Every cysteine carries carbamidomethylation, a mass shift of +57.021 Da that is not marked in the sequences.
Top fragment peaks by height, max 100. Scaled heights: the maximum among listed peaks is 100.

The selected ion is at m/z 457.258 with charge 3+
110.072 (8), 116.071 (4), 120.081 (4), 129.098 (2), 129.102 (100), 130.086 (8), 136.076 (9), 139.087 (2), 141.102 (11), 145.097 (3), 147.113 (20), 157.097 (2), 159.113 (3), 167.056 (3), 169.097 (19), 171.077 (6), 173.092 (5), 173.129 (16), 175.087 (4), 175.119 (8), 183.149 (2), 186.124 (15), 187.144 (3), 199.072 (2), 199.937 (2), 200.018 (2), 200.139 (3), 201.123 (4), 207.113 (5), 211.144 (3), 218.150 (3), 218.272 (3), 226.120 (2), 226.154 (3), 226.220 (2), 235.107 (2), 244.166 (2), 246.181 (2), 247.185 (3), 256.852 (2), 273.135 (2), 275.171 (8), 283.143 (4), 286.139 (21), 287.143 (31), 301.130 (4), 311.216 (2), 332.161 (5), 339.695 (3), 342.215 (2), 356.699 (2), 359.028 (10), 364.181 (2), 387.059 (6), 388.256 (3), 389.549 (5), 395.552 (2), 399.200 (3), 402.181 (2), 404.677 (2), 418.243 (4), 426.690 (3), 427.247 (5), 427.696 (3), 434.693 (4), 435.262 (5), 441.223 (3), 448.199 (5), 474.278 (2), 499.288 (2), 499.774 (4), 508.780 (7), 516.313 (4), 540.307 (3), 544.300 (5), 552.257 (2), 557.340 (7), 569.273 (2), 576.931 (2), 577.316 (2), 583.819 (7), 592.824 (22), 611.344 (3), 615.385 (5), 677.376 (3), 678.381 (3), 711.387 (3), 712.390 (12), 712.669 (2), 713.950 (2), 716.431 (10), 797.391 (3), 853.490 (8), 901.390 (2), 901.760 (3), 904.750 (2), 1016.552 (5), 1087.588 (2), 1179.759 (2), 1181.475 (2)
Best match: GKPAYHTVQIGAK (99%)
Theoretical neutral mass: 1368.7514 Da; Share of listed intensity explained: 50%; Bonds covered: 11 of 12; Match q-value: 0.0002; Neutral mass: 1368.752 Da; Order not shown by the fragments: G1-K2
Fragment annotation:
ion	m/z
immonium H	110.07
y1-H2O	129.10
y1-NH3	130.09
immonium Y	136.08
y1	147.11
b2-NH3	169.10
b2	186.12
y2-H2O	200.14
y2-NH3	201.12
y2	218.15
y3	275.17
int(PAY)	332.16
y4	388.26
y11^3	395.55
y8-H2O^2	418.24
y8^2	427.25
y5-NH3	499.29
y9-H2O^2	499.77
y9^2	508.78
y5	516.31
y10^2	544.30
y11-H2O^2	583.82
y11^2	592.82
y6	615.39
y7	716.43
y8	853.49
y9	1016.55
y10	1087.59

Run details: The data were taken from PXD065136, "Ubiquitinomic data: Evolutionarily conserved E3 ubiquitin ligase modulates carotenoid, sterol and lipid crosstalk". Species sampled: Phaffia rhodozyma. Protein digestion was performed with trypsin. Instrument used: Q Exactive HF-X. Fragmentation used: HCD.